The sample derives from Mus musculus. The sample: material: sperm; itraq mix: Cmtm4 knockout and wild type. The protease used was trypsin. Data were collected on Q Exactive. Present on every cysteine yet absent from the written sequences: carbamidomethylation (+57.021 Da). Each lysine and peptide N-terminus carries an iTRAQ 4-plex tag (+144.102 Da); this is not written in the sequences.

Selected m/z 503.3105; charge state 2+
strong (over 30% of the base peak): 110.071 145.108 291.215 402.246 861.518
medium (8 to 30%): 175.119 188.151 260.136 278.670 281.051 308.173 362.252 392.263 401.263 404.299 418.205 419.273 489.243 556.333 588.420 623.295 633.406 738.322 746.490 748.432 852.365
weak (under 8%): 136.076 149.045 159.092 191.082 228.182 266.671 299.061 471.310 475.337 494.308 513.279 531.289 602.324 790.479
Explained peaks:
| m/z | ion |
|---|---|
| 291.215 | y1+ |
| 404.299 | y2+ |
| 588.420 | y4+ |
| 746.490 | y6+ |
| 260.136 | b1+ |
| 418.205 | b3+ |
| 489.243 | b4+ |
| 602.324 | b5+ |
| 494.308 | prec-H2O++ |
| 145.108 | cleaved tag |
First choice: DSAALLK (confidence 0.75)
Neutral mass: 1004.606 Da